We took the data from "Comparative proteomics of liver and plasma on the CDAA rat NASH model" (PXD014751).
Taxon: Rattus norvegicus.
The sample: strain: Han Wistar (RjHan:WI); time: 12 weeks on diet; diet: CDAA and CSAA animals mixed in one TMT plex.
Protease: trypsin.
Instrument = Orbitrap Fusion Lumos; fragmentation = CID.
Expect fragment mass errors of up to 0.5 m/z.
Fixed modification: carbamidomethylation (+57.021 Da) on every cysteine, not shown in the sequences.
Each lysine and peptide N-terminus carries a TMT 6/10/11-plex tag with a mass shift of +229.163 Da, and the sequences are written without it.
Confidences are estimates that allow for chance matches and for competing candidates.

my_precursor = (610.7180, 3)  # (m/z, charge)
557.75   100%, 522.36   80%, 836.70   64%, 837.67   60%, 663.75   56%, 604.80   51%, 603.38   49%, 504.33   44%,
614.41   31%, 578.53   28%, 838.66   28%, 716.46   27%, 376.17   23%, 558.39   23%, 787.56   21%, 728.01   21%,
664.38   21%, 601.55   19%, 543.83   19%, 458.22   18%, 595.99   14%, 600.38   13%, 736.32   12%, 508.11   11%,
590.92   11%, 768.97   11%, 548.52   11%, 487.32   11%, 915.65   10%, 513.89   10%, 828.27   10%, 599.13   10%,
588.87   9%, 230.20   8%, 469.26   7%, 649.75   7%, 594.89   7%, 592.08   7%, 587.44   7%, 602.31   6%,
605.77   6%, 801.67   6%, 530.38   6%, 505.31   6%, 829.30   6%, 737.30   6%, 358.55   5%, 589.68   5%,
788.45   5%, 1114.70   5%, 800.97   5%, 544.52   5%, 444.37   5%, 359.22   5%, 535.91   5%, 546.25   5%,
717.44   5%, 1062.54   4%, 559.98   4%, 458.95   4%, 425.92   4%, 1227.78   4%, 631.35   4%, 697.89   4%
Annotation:
376.17  y1+
458.22  y6++ or b4++
487.32  y2-NH3+
504.33  y2+
505.31  y2+ 13C
522.36  y7++ or b5++
557.75  y8++ or b6++
603.38  y3+
604.80  precursor-H2O+++
614.41  b7++
663.75  b8++
716.46  y4+ or b2+
728.01  b9++
736.32  y9++
787.56  y5+ or b3+
915.65  y6+ or b4+
1227.78  b7+
Best hit: EKAQQALVQK
Confidence in the match: high, 99%
Modifications: only the fixed ones | Molecular formula: C73[13C]12H147N18[15N]3O22 | Calculated monoisotopic mass: 1829.1343 Da | Mass error: -1.2 ppm | Explained intensity: 52% | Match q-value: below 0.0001 | Protein's organism: Rattus norvegicus | Stretches of unproven order: K2-L7